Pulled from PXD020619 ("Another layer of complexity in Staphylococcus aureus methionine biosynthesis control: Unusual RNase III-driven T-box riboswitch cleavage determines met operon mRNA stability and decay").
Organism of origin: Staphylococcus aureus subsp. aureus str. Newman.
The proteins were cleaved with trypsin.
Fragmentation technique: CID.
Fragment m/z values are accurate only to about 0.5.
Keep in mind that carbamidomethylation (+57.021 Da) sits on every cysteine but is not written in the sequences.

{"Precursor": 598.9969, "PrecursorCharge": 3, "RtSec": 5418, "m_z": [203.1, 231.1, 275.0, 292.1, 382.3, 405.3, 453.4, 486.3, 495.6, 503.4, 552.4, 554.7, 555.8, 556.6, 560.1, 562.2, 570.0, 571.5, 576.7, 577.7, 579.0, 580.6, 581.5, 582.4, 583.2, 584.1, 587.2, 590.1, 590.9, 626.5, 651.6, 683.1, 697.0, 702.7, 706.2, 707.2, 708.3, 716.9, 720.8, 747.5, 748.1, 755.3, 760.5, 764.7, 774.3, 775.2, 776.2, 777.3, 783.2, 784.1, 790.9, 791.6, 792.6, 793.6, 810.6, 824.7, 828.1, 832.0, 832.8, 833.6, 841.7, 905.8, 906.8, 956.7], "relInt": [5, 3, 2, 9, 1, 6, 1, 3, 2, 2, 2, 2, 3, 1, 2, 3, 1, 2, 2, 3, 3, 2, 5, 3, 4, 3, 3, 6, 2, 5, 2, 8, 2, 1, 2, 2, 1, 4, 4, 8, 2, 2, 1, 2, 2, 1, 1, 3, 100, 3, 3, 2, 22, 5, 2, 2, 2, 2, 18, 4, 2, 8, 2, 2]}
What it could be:
1. MVAELER[Label:13C(6)15N(4)]PYILVTDK[Label:13C(6)15N(2)]: confident, 99%
Chemical formula: C68[13C]12H133N13[15N]6O24S | Monoisotopic mass: 1793.9716 Da | Matched intensity: 49% | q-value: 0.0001 | Protein match: Chaperonin GroEL (groEL, A6QIM7) | Location: 209-223 | Organism: Staphylococcus aureus | Measured neutral mass: 1793.969 Da | Residues whose order the peaks leave open: E6-I10, L11-K15
Peak labels: 203.1 -> a2, 231.1 -> b2, 292.1 -> y5 2+, 626.5 -> y10 2+, 683.1 -> y11 2+, 747.5 -> y12 2+, 783.2 -> y13 2+, 832.8 -> y14 2+